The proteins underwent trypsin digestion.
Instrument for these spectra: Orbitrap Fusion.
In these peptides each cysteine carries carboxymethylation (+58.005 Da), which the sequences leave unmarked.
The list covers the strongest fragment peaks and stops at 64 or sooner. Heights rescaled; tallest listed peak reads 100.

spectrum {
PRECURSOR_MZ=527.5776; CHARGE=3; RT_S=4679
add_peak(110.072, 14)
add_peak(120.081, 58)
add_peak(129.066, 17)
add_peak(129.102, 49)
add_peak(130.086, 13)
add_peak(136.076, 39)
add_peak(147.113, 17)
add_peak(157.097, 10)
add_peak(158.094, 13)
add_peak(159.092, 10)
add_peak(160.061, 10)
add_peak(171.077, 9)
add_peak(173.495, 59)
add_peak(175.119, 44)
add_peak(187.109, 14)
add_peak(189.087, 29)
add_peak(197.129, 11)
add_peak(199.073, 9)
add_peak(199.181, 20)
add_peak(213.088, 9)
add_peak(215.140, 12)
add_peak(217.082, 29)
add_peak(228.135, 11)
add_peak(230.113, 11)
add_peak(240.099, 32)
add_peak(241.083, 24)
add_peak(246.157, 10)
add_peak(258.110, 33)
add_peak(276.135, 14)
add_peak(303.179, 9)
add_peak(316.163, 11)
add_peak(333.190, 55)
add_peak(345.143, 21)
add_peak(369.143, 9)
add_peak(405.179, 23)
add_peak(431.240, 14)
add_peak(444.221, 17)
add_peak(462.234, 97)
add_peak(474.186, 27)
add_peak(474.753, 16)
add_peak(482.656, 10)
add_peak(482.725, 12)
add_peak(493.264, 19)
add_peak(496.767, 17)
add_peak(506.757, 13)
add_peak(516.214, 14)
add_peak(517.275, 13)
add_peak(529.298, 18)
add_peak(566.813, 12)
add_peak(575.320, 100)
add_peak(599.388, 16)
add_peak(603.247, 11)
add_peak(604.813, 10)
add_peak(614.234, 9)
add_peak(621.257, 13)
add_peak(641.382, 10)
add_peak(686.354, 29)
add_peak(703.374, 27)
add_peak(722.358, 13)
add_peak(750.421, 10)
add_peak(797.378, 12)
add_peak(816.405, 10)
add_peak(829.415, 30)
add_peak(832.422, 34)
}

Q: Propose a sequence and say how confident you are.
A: SEQEFQEQLESAR (0.99)

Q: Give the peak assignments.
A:
ion	m/z
y5	575.320
y4	462.234
Imm-F	120.081
y3	333.190
y1	175.119
y7	832.422
internal-EQ	258.110
internal-EQ-H2O	240.099
a2	189.087
b2	217.082
y6-NH3	686.354
y6	703.374
b4	474.186
internal-QEF	405.179
b3	345.143
y4-H2O	444.221
internal-FQ	276.135
b5	621.257
y1-NH3	158.094
internal-EQ-CO	230.113
y3-NH3	316.163
b5-H2O	603.247
y2	246.157
b2-H2O	199.073

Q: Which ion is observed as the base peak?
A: The ion y5 gives the peak at m/z 575.320; it corresponds to the last 5 residues (LESAR), charge 1+.

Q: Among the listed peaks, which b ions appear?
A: b2, b3, b4 and b5.

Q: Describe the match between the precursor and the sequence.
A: The mass error is -0.3 ppm, as the calculated m/z is 527.5778.

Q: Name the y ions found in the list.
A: y1, y2, y3, y4, y5, y6 and y7.